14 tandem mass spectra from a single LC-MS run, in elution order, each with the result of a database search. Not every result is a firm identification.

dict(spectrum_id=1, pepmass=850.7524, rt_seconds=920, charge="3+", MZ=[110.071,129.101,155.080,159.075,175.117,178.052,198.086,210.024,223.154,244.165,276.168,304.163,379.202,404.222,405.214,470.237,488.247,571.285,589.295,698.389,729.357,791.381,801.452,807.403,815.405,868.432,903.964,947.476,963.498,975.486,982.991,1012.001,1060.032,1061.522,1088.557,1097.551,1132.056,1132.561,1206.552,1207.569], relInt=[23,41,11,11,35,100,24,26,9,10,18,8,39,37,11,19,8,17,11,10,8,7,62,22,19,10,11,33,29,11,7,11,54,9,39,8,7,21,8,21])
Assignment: AGSASGPGASAGTRPGAVGPGAGAANAAGGAR with an M+1 precursor (confidence 90%)
Formula: C102H169N39O38
Intensity explained: 33%
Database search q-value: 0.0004
Organism: Streptomyces coelicolor
Precursor neutral mass: 2549.235 Da (M+1 peak)
Labelled peaks: 175.117 (y1) | 815.405 (y10) | 1097.551 (y14) | 868.432 (y21++) | 903.964 (y22++) | 947.476 (y23++) | 982.991 (y24++) | 1060.032 (y26++) | 1088.557 (y27++) | 1132.056 (y28++) | 198.086 (b3-H2O) | 1207.569 (b15-H2O) | 1132.561 (y28++ M+1)

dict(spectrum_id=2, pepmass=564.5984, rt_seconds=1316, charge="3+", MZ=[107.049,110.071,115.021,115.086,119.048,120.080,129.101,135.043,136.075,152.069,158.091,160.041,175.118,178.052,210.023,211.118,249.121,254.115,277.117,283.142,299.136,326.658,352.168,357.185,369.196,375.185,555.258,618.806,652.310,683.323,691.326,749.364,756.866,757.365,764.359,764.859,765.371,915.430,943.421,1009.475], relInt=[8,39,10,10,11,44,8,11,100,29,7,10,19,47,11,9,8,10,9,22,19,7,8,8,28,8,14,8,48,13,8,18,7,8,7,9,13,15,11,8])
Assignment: unassigned
Precursor neutral mass: 1690.773 Da

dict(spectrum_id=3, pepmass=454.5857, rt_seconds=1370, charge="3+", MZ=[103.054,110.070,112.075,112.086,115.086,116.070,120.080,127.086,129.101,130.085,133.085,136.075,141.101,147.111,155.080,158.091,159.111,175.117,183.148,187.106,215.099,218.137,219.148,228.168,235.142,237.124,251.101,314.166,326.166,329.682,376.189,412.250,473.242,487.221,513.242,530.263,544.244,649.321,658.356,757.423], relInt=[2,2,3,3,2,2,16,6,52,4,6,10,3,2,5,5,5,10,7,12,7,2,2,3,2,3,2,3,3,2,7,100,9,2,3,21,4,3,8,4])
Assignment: unidentified
Precursor neutral mass: 1360.735 Da

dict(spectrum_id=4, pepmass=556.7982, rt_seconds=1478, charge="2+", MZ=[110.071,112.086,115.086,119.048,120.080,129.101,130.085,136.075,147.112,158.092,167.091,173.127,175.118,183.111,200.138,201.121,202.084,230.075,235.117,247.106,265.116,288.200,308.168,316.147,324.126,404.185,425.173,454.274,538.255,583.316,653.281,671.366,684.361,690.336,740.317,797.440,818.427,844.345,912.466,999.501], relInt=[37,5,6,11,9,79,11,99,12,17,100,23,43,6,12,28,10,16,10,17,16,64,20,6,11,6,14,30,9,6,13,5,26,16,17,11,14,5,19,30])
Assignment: ISDLTEH[Carbamidomethyl]LK (confidence 75%)
Precursor neutral mass: 1111.582 Da
Labelled peaks: 147.112 (y1) | 454.274 (y3) | 583.316 (y4) | 684.361 (y5) | 797.440 (y6) | 912.466 (y7) | 999.501 (y8) | 201.121 (b2) | 316.147 (b3) | 129.101 (y1-H2O) | 130.085 (y1-NH3) | 183.111 (b2-H2O) | 173.127 (a2) | 425.173 (internal TEH[Carbamidomethyl]) | 538.255 (internal LTEH[Carbamidomethyl]) | 110.071 (imm. H)

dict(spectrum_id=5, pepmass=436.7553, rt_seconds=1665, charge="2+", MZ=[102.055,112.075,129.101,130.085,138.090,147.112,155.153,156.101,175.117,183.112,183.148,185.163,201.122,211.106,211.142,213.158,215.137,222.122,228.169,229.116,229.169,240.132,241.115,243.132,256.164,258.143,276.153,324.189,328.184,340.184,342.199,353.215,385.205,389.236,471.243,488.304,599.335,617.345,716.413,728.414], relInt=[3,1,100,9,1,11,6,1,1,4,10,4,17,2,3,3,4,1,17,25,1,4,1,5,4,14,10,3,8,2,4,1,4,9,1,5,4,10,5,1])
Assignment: [Carbamidomethyl]-VVEVLEK (confidence 90%)
Formula: C39H69N9O13
Intensity explained: 88%
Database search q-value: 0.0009
Organism: Streptomyces coelicolor
Precursor neutral mass: 871.496 Da
Labelled peaks: 147.112 (y1) | 276.153 (y2) | 389.236 (y3) | 488.304 (y4) | 617.345 (y5) | 716.413 (y6) | 256.164 (b2) | 385.205 (b3) | 130.085 (y1-NH3) | 258.143 (y2-H2O) | 599.335 (y5-H2O) | 129.101 (a1) | 228.169 (a2) | 185.163 (internal VL-CO) | 201.122 (internal VE-CO) | 211.106 (internal VE-H2O) | 213.158 (internal VL) | 215.137 (internal LE-CO) | 229.116 (internal VE) | 243.132 (internal LE) | 324.189 (internal EVL-H2O) | 328.184 (internal VEV) | 342.199 (internal EVL) | 471.243 (internal EVLE) | 102.055 (imm. E)

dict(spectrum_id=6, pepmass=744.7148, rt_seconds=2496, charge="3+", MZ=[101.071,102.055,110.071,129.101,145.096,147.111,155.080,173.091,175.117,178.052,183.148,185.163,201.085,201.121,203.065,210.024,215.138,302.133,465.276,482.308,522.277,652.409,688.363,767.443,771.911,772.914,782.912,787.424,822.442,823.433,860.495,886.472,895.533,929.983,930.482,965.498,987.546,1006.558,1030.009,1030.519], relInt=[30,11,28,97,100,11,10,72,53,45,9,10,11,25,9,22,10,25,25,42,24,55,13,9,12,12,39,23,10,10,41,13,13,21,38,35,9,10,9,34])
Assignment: TAEASQTGPRPEPAADGLPPLR with an M+1 precursor (confidence 99%)
Formula: C95H155N29O33
Intensity explained: 58%
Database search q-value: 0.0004
Organism: Streptomyces coelicolor
Precursor neutral mass: 2231.123 Da (M+1 peak)
Labelled peaks: 175.117 (y1) | 482.308 (y4) | 652.409 (y6) | 767.443 (y7) | 1006.558 (y10) | 771.911 (y15++) | 822.442 (y16++) | 886.472 (y17++) | 929.983 (y18++) | 965.498 (y19++) | 1030.009 (y20++) | 173.091 (b2) | 302.133 (b3) | 465.276 (y4-NH3) | 155.080 (b2-H2O) | 145.096 (a2) | 201.085 (internal AE) | 101.071 (imm. Q) | 102.055 (imm. E) | 930.482 (y18++ M+1) | 1030.519 (y20++ M+1)

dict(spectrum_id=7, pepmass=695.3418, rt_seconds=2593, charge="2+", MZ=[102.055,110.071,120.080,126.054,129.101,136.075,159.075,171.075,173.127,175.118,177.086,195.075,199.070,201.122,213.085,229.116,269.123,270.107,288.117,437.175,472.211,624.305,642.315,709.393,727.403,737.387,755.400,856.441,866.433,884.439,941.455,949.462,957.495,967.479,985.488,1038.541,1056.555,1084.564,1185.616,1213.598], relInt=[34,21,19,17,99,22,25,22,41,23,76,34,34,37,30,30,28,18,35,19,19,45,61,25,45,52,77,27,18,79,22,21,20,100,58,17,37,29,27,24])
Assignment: [Carbamidomethyl]-ERELGIETVESA (confidence 65%); else ERE[Carbamidomethyl]LGIETVESA (confidence 5%)
Precursor neutral mass: 1388.669 Da
Labelled peaks (first sequence): 177.086 (y2) | 472.211 (b3) | 642.315 (b5) | 755.400 (b6) | 884.439 (b7) | 985.488 (b8) | 1084.564 (b9) | 1213.598 (b10) | 288.117 (y3-H2O) | 624.305 (b5-H2O) | 737.387 (b6-H2O) | 866.433 (b7-H2O) | 967.479 (b8-H2O) | 159.075 (a1) | 727.403 (a6) | 856.441 (a7) | 957.495 (a8) | 1056.555 (a9) | 173.127 (internal TV-CO) | 201.122 (internal TV) | 229.116 (internal VE) | 102.055 (imm. E)

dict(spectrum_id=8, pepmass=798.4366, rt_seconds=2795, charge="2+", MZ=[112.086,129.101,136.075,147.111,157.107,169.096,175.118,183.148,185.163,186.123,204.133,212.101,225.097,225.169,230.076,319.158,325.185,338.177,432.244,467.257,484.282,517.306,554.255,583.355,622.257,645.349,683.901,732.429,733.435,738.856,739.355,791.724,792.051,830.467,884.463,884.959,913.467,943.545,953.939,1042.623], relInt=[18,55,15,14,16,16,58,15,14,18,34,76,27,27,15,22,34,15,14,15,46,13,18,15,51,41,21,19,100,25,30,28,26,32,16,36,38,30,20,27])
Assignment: DNPNLVIK[Carbamidomethyl]GGVLDGK (confidence 75%)
Precursor neutral mass: 1594.859 Da
Labelled peaks: 147.111 (y1) | 204.133 (y2) | 319.158 (y3) | 432.244 (y4) | 645.349 (y7) | 830.467 (y8) | 943.545 (y9) | 1042.623 (y10) | 683.901 (y13++) | 230.076 (b2) | 554.255 (b5) | 129.101 (y1-H2O) | 186.123 (y2-H2O) | 467.257 (b8-H2O++) | 325.185 (internal PNL)

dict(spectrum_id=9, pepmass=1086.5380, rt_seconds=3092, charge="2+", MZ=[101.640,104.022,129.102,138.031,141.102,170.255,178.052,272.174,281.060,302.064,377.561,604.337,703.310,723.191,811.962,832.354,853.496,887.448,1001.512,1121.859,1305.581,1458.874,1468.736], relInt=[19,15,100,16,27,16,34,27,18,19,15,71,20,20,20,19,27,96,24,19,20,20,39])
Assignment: LWKDC[Carbamidomethyl]PELELPADAKETR with an M+1 precursor (confidence 35%)
Precursor neutral mass: 2171.061 Da (M+1 peak)
Labelled peaks: 604.337 (y5) | 887.448 (y8) | 1468.736 (y13) | 703.310 (b5) | 272.174 (a2)

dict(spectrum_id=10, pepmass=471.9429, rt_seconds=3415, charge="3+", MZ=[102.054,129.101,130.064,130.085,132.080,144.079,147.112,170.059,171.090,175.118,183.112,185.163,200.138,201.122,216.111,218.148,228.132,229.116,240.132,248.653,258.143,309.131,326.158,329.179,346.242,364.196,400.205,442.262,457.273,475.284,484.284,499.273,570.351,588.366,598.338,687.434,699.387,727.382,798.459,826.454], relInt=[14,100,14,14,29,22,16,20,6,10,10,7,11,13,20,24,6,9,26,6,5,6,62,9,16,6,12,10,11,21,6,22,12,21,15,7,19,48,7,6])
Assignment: [Carbamidomethyl]-WRVVEVLEKAK (confidence 70%)
Precursor neutral mass: 1412.807 Da
Labelled peaks: 147.112 (y1) | 218.148 (y2) | 346.242 (y3) | 475.284 (y4) | 588.366 (y5) | 687.434 (y6) | 400.205 (b2) | 499.273 (b3) | 598.338 (b4) | 727.382 (b5) | 364.196 (b5++) | 826.454 (b6) | 129.101 (y1-H2O) | 130.085 (y1-NH3) | 200.138 (y2-H2O) | 201.122 (y2-NH3) | 457.273 (y4-H2O) | 570.351 (y5-H2O) | 798.459 (y7-H2O) | 216.111 (a1) | 699.387 (a5) | 229.116 (internal VE) | 240.132 (internal EK-H2O) | 258.143 (internal EK) | 329.179 (internal EKA) | 442.262 (internal LEKA) | 484.284 (internal RVVE) | 102.054 (imm. E)

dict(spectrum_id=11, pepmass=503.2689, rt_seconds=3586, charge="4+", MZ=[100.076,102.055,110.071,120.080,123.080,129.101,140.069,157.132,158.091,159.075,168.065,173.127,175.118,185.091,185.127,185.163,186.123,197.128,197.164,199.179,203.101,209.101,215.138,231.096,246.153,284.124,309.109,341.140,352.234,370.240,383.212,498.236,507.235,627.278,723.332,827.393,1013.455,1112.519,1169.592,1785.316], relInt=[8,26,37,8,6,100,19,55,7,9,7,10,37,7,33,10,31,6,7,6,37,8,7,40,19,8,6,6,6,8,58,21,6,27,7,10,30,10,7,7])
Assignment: LATELAGKLVGESLEDHAR with an M+1 precursor (confidence 99%)
Formula: C86H145N25O30
Intensity explained: 67%
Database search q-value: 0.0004
Organism: Streptomyces coelicolor
Precursor neutral mass: 2009.046 Da (M+1 peak)
Labelled peaks: 175.118 (y1) | 246.153 (y2) | 383.212 (y3) | 498.236 (y4) | 627.278 (y5) | 827.393 (y7) | 1013.455 (y9) | 507.235 (y9++) | 1112.519 (y10) | 185.127 (b2) | 158.091 (y1-NH3) | 723.332 (y6-NH3) | 157.132 (a2) | 186.123 (internal GK) | 203.101 (internal TE-CO) | 209.101 (internal HA) | 231.096 (internal TE) | 370.240 (internal LAGK) | 102.055 (imm. E) | 110.071 (imm. H)

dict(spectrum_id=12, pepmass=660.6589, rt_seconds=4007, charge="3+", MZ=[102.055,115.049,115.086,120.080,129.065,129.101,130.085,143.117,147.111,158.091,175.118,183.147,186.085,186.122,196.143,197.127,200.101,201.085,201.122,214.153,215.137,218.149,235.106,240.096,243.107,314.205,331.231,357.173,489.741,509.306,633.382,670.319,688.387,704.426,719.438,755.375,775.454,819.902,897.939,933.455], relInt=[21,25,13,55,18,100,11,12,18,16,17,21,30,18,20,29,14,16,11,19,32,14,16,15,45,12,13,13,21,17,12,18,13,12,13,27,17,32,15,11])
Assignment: [Carbamyl]-AAGVEAVVFDRGGNQYAGR (confidence 35%)
Precursor neutral mass: 1978.955 Da
Labelled peaks: 175.118 (y1) | 489.741 (y9++) | 670.319 (y12++) | 755.375 (y14++) | 819.902 (y15++) | 897.939 (y17++) | 933.455 (y18++) | 115.049 (b1) | 186.085 (b2) | 243.107 (b3) | 158.091 (a2) | 357.173 (internal AGVE) | 102.055 (imm. E) | 120.080 (imm. F)

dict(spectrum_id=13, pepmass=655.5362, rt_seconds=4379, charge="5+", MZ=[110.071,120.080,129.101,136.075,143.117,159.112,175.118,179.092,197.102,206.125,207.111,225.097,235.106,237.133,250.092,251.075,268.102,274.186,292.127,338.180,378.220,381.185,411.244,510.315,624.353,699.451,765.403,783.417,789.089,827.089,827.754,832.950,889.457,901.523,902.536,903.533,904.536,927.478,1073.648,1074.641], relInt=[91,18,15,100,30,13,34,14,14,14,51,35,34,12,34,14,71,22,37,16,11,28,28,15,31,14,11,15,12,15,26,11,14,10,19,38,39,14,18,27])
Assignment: [Carbamyl]-SHLLDSVDAASLRSDVPAFRPGDTVNVHVR (confidence 35%)
Precursor neutral mass: 3272.645 Da
Labelled peaks: 175.118 (y1) | 274.186 (y2) | 411.244 (y3) | 206.125 (y3++) | 510.315 (y4) | 624.353 (y5) | 827.089 (y23+++) | 268.102 (b2) | 381.185 (b3) | 250.092 (b2-H2O) | 110.071 (imm. H) | 120.080 (imm. F)

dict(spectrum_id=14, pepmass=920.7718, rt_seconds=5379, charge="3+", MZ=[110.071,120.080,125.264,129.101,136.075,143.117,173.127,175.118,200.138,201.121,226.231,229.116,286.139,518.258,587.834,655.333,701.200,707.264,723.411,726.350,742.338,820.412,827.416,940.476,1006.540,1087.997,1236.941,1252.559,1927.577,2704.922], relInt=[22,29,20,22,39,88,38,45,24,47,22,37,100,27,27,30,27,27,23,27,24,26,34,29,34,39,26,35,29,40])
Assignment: GLDLADPSLDTQDFGSWLTAHGQSAR with an M+2 precursor (confidence 55%)
Precursor neutral mass: 2759.294 Da (M+2 peak)
Labelled peaks: 175.118 (y1) | 518.258 (y5) | 655.333 (y6) | 726.350 (y7) | 827.416 (y8) | 286.139 (b3) | 143.117 (a2) | 110.071 (imm. H) | 120.080 (imm. F)

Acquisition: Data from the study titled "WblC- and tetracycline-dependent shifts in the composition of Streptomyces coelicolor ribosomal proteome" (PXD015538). Organism of origin: Streptomyces coelicolor A3(2). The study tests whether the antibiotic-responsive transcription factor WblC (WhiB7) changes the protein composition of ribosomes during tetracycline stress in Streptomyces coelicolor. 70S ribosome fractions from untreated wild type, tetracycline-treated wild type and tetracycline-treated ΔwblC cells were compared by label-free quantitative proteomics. YEME cultures treated with 0.25 µg/ml tetracycline for 2 h; 70S ribosomes purified by sucrose gradient, urea denatured, reduced, alkylated, trypsin digested, C18 cleaned; nanoLC C18 100 min gradient, Q Exactive HCD, label-free quantification in MaxQuant. Sample conditions: strain: A3(2); material: 70S ribosome fraction; genotype: wblC deletion mutant; treatment: tetracycline; dose: 0.25 µg/ml; time: 2 h. Proteins were subjected to digestion with trypsin. Instrument = Q Exactive; fragmentation = HCD.